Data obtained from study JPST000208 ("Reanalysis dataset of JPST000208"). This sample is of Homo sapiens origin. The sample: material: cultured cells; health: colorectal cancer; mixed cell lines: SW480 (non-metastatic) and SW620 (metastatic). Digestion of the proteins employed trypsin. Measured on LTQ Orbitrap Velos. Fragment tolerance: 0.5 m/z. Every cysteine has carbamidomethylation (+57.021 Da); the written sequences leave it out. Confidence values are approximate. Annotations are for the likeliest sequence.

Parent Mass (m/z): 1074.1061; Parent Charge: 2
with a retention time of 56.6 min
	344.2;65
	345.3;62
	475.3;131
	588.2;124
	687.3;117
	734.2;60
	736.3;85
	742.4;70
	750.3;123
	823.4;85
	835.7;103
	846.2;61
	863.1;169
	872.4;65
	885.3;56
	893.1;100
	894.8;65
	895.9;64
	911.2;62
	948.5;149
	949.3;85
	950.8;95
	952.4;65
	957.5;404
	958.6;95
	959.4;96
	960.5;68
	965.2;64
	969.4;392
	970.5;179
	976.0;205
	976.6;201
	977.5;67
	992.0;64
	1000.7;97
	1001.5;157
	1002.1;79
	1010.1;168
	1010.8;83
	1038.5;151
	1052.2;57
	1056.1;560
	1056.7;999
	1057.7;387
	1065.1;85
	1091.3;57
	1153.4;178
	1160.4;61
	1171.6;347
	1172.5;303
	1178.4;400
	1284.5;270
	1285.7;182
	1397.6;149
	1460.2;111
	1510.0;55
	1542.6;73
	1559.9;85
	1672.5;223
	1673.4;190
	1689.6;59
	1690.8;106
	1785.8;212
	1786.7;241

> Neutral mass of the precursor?
From (m/z − 1.00728) × 2 we get 2146.198 Da.

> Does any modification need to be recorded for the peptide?
None to report.

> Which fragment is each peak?
y_4 475.3, y_5 +L 588.2, y_6 +V 687.3, y_8 +GK 872.4, y_9 +P 969.4, y_10 +S 1056.7, y_11 +D 1171.6, y_12 +L 1284.5, y_13 +L 1397.6, y_15 +YE 1689.6, y_16^2 +V 894.8, b_6 750.3, b_7 +L 863.1, b_9 +LD 1091.3, b_10 +S 1178.4, b_14 1559.9, b_16 +LL 1785.8, b_17^2 +Q 957.5, y_9-17 952.4, y_10-18 1038.5, b_7-17 846.2, b_10-18 1160.4, b_14-17 1542.6, a_8 or b_17-18^2 948.5, b_8-17 or y_17^2 959.4, prec-18^2 1065.1, y_9 isotope 970.5, y_10 isotope 1057.7, y_11 isotope 1172.5, y_12 isotope 1285.7, b_16 isotope 1786.7

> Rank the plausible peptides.
TKEVYELLDSPGKVLLQSK
Assignment confidence: 98%
Competing matches: n/a

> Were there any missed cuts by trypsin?
2: after K2 and K13.

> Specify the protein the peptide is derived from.
Bifunctional phosphoribosylaminoimidazole carboxylase/phosphoribosylaminoimidazole succinocarboxamide synthetase (PAICS, P22234), residues 18 to 36.

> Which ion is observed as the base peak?
Identity of m/z 1056.7: y_10 - the last 10 residues (SPGKVLLQSK), charge 1+.